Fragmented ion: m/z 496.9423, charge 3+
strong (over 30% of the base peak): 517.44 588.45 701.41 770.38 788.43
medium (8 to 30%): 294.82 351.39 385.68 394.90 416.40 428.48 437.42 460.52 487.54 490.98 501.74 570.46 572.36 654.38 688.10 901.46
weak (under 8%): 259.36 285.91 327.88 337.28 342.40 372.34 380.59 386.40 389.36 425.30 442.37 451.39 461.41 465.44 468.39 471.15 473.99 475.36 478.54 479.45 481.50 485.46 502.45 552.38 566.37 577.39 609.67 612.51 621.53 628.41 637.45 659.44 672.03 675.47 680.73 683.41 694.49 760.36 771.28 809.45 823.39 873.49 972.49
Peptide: SQRAEESIATIRK
Confidence in the match: 0.99
Modifications: none | Explained intensity: 62% | Precursor neutral mass: 1487.805 Da | Order taken from the database: S1-Q2, A4-E5, E6-S7, I11-R12
Fragment ions:
- 416.40: y3
- 517.44: y4
- 588.45: y5
- 294.82: y5++
- 637.45: y11++
- 372.34: b3
- 572.36: b5
- 788.43: b7
- 901.46: b8
- 972.49: b9
- 672.03: b12++
- 570.46: y5-H2O
- 770.38: b7-H2O
- 351.39: b6++ or y6++
- 385.68: b7-H2O++ or y7-H2O++
- 394.90: b7++ or y7++
- 701.41: b6 or y12++
- 490.98: parent-H2O+++
- 771.28: b7-H2O iso1

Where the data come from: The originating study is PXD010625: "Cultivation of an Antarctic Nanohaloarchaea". Experimental condition: run type: fraction series; organism: Candidatus Nanohaloarchaeum antarcticus with Halorubrum lacusprofundi (enrichment co-culture); material: cells (whole cell protein extract); extract: SDS-PAGE gel slice, in-gel trypsin digest; fraction: gel slice below 52 kDa. The peptides result from digestion with trypsin. Instrument: Orbitrap Fusion Lumos. Fragment masses are of low resolution, good to about 0.5 m/z.